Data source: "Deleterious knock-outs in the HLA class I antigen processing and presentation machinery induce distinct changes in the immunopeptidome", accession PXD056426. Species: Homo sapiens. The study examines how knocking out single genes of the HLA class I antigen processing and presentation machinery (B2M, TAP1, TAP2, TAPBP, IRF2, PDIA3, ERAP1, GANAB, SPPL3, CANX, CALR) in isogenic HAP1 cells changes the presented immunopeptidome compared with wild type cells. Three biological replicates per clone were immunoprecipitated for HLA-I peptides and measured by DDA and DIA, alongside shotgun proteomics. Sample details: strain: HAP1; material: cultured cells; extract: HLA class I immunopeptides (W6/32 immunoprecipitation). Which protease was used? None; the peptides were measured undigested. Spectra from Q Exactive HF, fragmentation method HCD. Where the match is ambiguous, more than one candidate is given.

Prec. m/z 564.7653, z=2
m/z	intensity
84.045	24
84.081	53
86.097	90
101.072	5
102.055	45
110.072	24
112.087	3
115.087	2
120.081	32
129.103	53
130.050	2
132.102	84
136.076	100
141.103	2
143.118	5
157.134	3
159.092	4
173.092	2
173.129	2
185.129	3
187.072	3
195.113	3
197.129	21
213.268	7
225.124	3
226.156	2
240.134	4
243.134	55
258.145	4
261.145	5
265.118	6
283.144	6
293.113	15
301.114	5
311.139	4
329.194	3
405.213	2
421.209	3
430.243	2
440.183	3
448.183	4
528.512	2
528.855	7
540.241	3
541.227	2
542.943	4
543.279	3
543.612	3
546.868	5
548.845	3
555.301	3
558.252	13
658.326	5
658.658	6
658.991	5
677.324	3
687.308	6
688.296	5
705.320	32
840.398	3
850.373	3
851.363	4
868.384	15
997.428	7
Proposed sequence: KENGEFYEL
Estimated confidence: secure, 99%
PTMs: none
Elemental formula: C51H73N11O18
Calculated monoisotopic mass: 1127.5135 Da
Explained intensity: 75%
Measured neutral mass: 1127.516 Da
Annotation:
84.045	24	imm E-H2O
84.081	53	imm K-NH3
86.097	90	imm L/I
101.072	5	?
102.055	45	imm E
110.072	24	?
112.087	3	?
115.087	2	?
120.081	32	imm F
129.103	53	?
130.050	2	?
132.102	84	y1
136.076	100	imm Y
141.103	2	?
143.118	5	?
157.134	3	?
159.092	4	?
173.092	2	?
173.129	2	?
185.129	3	?
187.072	3	internal GE
195.113	3	?
197.129	21	?
213.268	7	?
225.124	3	?
226.156	2	?
240.134	4	b2-H2O
243.134	55	y2-H2O
258.145	4	b2
261.145	5	y2
265.118	6	internal YE-CO
283.144	6	internal FY-CO
293.113	15	internal YE
301.114	5	internal ENG
311.139	4	internal FY
329.194	3	?
405.213	2	?
421.209	3	?
430.243	2	?
440.183	3	internal EFY
448.183	4	internal NGEF
528.512	2	?
528.855	7	?
540.241	3	b5-H2O
541.227	2	b5-NH3
542.943	4	?
543.279	3	?
543.612	3	?
546.868	5	?
548.845	3	?
555.301	3	?
558.252	13	b5
658.326	5	?
658.658	6	?
658.991	5	?
677.324	3	a6
687.308	6	b6-H2O
688.296	5	b6-NH3
705.320	32	b6
840.398	3	?
850.373	3	b7-H2O
851.363	4	b7-NH3
868.384	15	b7
997.428	7	b8